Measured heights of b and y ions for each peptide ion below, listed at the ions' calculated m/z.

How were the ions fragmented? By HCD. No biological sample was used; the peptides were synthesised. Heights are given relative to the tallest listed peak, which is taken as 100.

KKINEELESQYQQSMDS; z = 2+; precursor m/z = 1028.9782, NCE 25
- 976.46   100 <b16(2+)>
- 809.91   54 <b13(2+)>
- 918.94   43 <b15(2+)>
- 853.42   41 <b14(2+)>
- 984.54   32 <b8>
- 567.21   22 <y5>
- 855.49   19 <b7>
- 745.88   16 <b12(2+)>
- 1199.63   16 <b10>
- 742.41   14 <b6>
- 858.33   14 <y7>
- 695.27   11 <y6>
- 1362.69   11 <b11>
- 1490.75   11 <b12>
- 613.37   8 <b5>
- 1071.57   8 <b9>
- 1073.42   8 <y9>
- 221.08   5 <y2>
- 352.12   5 <y3>
- 370.28   5 <b3>
- 681.85   5 <b11(2+)>
- 986.39   5 <y8>
- 1202.46   5 <y10>
- 439.15   3 <y4>

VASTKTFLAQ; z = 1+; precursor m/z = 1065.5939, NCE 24
- 919.52   100 <b9>
- 848.49   81 <b8>
- 735.40   31 <b7>
- 588.34   19 <b6>
- 487.29   14 <b5>
- 707.41   8 <y6>
- 895.49   8 <y8>
- 808.46   4 <y7>
- 359.19   3 <b4>
- 579.31   2 <y5>
- 478.27   1 <y4>

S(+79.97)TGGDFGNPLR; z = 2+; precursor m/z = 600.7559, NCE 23
- 703.39   100 <y6>
- 556.32   99 <y5>
- 385.26   86 <y3>
- 875.44   83 <y8>
- 932.46   58 <y9>
- 466.73   28 <y9(2+)>
- 818.42   26 <y7>
- 499.30   22 <y4>
- 269.05   21 <b2>
- 175.12   19 <y1>
- 517.26   11 <y10(2+)>
- 498.12   9 <b5>

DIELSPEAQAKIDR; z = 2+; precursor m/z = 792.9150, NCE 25
- 1027.55   100 <y9>
- 1114.59   53 <y10>
- 358.16   47 <b3>
- 514.28   29 <y9(2+)>
- 558.28   29 <b5>
- 557.80   24 <y10(2+)>
- 678.86   24 <y12(2+)>
- 471.24   18 <b4>
- 614.34   18 <y11(2+)>
- 735.40   18 <y13(2+)>
- 229.12   12 <b2>
- 1227.67   12 <y11>
- 801.46   6 <y7>